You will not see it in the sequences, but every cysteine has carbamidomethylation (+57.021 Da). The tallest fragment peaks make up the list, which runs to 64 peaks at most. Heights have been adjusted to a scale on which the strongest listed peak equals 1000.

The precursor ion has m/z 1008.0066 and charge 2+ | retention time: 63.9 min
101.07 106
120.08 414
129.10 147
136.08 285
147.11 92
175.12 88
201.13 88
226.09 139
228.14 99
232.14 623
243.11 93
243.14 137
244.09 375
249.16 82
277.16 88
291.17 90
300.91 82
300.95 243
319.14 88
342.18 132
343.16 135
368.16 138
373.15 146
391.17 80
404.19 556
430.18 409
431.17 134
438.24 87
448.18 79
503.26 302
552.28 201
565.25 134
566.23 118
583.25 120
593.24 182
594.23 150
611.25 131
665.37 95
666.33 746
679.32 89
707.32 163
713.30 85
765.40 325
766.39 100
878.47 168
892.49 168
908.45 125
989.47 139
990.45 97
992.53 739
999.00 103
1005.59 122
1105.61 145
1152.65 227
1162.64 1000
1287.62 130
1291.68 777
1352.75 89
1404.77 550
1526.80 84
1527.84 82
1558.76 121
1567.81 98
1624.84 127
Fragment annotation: 175.12 (y(1) +R) | 232.14 (y(2) +G) | 404.19 (y(4) +GD) | 503.26 (y(5) +V) | 666.33 (y(6) +Y) | 765.40 (y(7) +V) | 878.47 (y(8) +L) | 992.53 (y(9) +N) | 1105.61 (y(10) +I) | 1162.64 (y(11) +G) | 1291.68 (y(12) +E) | 1404.77 (y(13) +L) | 1624.84 (y(15) +GY) | 244.09 (b(2) +EN) | 391.17 (b(3) +F) | 448.18 (b(4) +G) | 611.25 (b(5) +Y) | 226.09 (b(2)-H2O) | 373.15 (b(3)-H2O) | 430.18 (b(4)-H2O) | 431.17 (b(4)-NH3) | 593.24 (b(5)-H2O) | 594.23 (b(5)-NH3) | 707.32 (b(6)-NH3) | 999.00 (precursor-H2O++) | 228.14 (IN internal) | 243.14 (LE internal) | 249.16 (YL-CO internal) | 277.16 (YL internal) | 319.14 (NFG internal) | 368.16 (FGY internal) | 120.08 (immonium F) | 136.08 (immonium Y)
Sequence: ENFGYLEGINLVYVGDGR
Reliability: high
Formula: C91H135N23O29 | Monoisotopic mass: 2013.9796 Da | Precursor mass error: +9.4 ppm | Bonds covered: 15 of 17 | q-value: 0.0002 | From protein: Ornithine carbamoyltransferase (argF, A0AAW9K323) | Order not shown by the fragments: E1-N2, G15-D16

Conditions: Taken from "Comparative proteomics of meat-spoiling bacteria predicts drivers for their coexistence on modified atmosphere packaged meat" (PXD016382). The proteins underwent trypsin digestion. Which instrument and fragmentation? Q Exactive HF-X and HCD.